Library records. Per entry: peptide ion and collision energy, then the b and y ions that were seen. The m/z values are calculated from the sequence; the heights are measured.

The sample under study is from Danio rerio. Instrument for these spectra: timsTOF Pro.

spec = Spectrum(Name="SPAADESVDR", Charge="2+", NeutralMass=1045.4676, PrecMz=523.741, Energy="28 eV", peak_list={185.092: (69, "b2"), 256.129: (318, "b3"), 290.146: (250, "y2"), 327.166: (135, "b4"), 389.214: (109, "y3"), 442.193: (242, "b5"), 476.246: (1147, "y4"), 571.236: (144, "b6"), 605.289: (2849, "y5"), 658.268: (66, "b7"), 720.316: (4250, "y6"), 757.336: (94, "b8"), 791.353: (9999, "y7"), 862.390: (9916, "y8"), 872.363: (308, "b9"), 959.443: (361, "y9")})

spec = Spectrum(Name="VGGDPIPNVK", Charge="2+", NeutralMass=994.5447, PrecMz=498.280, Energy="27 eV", peak_list={214.119: (393, "b3"), 246.181: (1465, "y2"), 329.146: (4213, "b4"), 360.224: (2893, "y3"), 426.198: (714, "b5"), 457.277: (9999, "y4"), 539.282: (4357, "b6"), 570.361: (2644, "y5"), 667.414: (7607, "y6"), 750.378: (750, "b8"), 782.441: (536, "y7"), 839.462: (2678, "y8"), 849.446: (1107, "b9"), 896.484: (3964, "y9")})

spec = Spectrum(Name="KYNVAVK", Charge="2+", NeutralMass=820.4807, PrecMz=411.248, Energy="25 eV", peak_list={292.166: (1031, "b2"), 317.218: (3401, "y3"), 406.208: (4021, "b3"), 416.287: (4433, "y4"), 505.277: (6493, "b4"), 530.330: (5668, "y5"), 576.314: (9999, "b5"), 675.382: (3195, "b6"), 693.393: (7114, "y6")})

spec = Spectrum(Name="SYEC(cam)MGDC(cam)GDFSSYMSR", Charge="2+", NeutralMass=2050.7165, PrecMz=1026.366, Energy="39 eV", peak_list={251.103: (851, "b2"), 262.151: (3320, "y2"), 380.145: (4382, "b3"), 393.191: (8129, "y3"), 540.176: (9999, "b4"), 556.255: (9232, "y4"), 643.287: (8852, "y5"), 671.216: (7275, "b5"), 728.238: (4638, "b6"), 730.319: (7699, "y6"), 843.265: (5234, "b7"), 877.387: (9784, "y7"), 992.414: (4128, "y8"), 1003.295: (2937, "b8"), 1049.436: (9149, "y9"), 1060.317: (468, "b9"), 1175.344: (2639, "b10"), 1209.466: (3149, "y10"), 1322.412: (2127, "b11"), 1324.493: (1958, "y11"), 1381.515: (2170, "y12"), 1409.444: (809, "b12"), 1496.476: (1362, "b13"), 1512.555: (936, "y13"), 1659.540: (383, "b14")})

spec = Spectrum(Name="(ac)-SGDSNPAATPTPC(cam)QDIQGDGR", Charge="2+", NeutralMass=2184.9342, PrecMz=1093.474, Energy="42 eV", peak_list={187.071: (909, "b2"), 232.140: (5556, "y2"), 302.098: (7172, "b3"), 347.167: (9394, "y3"), 389.130: (3332, "b4"), 404.189: (5351, "y4"), 503.173: (6767, "b5"), 532.247: (4040, "y5"), 600.226: (5151, "b6"), 645.331: (3332, "y6"), 671.263: (9999, "b7"), 742.300: (7372, "b8"), 760.358: (5556, "y7"), 843.348: (8280, "b9"), 888.417: (4948, "y8"), 1041.448: (3737, "b11"), 1145.500: (4948, "y10"), 1246.548: (2121, "y11"), 1343.601: (2827, "y12"), 1444.649: (2424, "y13"), 1515.686: (909, "y14")})